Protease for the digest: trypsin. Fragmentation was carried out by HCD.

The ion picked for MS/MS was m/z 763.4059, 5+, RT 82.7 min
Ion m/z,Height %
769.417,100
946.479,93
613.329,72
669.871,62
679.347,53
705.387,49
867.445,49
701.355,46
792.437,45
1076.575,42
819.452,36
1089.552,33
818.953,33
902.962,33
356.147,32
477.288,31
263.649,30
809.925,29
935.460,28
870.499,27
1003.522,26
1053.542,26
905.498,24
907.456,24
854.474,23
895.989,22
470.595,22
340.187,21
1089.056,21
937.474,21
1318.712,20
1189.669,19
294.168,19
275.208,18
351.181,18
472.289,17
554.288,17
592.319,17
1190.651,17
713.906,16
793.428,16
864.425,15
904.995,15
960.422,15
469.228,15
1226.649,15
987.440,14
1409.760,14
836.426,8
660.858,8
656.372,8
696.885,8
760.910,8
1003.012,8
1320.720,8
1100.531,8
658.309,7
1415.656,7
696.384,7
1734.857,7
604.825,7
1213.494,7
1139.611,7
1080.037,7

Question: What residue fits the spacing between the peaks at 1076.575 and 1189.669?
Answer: Taking the difference yields 113.094, in agreement with leucine or isoleucine (L/I), residue mass 113.084.

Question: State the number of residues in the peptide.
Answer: The peptide is 36 residues long.

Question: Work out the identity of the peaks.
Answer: 275.208 (y2); 356.147 (int PEE); 469.228 (int PEEI); 470.595 (b13 3+); 472.289 (b4); 477.288 (y4); 592.319 (y5); 613.329 (b11 2+); 660.858 (b12-H2O 2+); 669.871 (b12 2+); 679.347 (y6); 696.384 (b13-H2O 2+); 696.885 (b13-NH3 2+); 705.387 (b13 2+); 760.910 (b14-NH3 2+); 769.417 (b14 2+); 792.437 (y7); 809.925 (y15 2+); 818.953 (b15 2+); 819.452 (b15 2+ isotope); 854.474 (b16 2+); 867.445 (y16 2+); 870.499 (b8); 895.989 (b17-H2O 2+); 902.962 (y17 2+); 904.995 (b17 2+); 905.498 (b17 2+ isotope); 937.474 (y18-H2O 2+); 946.479 (y18 2+); 1003.012 (y19 2+); 1053.542 (y20 2+); 1076.575 (y10); 1089.056 (y21 2+); 1089.552 (y21 2+ isotope); 1189.669 (y11); 1318.712 (y12); 1320.720 (b12-H2O); 1409.760 (b13)

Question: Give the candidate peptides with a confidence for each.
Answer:
  KQSKPVTTPEEIAQVATISAN(deam)GDKEIGNIISDAMKK: 99%

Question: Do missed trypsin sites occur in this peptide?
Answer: 3 missed: after K1, K24 and K35.

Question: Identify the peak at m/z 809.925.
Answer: m/z: 809.925 | Ion: y15 2+ | Description: the last 15 residues (GDKEIGNIISDAMKK), charge 2+

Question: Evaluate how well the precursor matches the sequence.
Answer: By calculation the m/z is 763.4048, which means an error of +1.4 ppm.

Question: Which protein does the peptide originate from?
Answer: 60 kDa heat shock protein, mitochondrial (HSPD1, P10809), residues 157 to 192.